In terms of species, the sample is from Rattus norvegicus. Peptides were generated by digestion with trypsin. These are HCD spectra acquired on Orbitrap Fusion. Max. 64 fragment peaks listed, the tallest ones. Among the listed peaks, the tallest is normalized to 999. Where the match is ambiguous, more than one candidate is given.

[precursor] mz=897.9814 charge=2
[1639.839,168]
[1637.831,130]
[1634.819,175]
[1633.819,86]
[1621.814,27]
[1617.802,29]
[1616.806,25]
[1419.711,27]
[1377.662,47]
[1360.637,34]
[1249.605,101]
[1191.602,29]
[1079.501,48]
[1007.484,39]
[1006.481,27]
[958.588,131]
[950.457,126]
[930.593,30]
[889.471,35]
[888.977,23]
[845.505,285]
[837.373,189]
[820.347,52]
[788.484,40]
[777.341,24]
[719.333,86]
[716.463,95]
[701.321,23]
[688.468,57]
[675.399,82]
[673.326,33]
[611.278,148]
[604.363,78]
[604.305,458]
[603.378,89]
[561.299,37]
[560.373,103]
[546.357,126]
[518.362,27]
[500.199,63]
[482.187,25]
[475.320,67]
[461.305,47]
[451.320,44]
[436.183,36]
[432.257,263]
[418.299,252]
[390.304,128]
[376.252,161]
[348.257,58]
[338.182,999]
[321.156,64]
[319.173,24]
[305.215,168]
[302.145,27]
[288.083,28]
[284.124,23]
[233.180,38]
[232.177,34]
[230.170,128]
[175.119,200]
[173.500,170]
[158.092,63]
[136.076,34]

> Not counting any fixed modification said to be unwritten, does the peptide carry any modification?
Yes, record a TMTpro tag on the N-terminus.

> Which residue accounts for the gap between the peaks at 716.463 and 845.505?
The gap amounts to 129.042; the matching residue is glutamate (E) at residue mass 129.043.

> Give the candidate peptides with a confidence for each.
[TMTpro]-LQGIEIPEGTDYR
Probability correct: 99%

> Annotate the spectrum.
175.119: y1+
338.182: y2+
611.278: y5+
837.373: y7+
950.457: y8+
1079.501: y9+
1249.605: y11+
1377.662: y12+
418.299: b1+
546.357: b2+
603.378: b3+
716.463: b4+
845.505: b5+
958.588: b6+
158.092: y1-NH3+
321.156: y2-NH3+
436.183: y3-NH3+
820.347: y7-NH3+
1360.637: y12-NH3+
390.304: a1+
518.362: a2+
688.468: a4+
930.593: a6+
888.977: precursor-H2O++
889.471: precursor-NH3++
284.124: PEG internal
500.199: PEGTD internal
136.076: Imm-Y
305.215: intact tag

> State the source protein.
HscB mitochondrial iron-sulfur cluster co-chaperone (Hscb, A0A8I6A2K9), residues 143 to 155.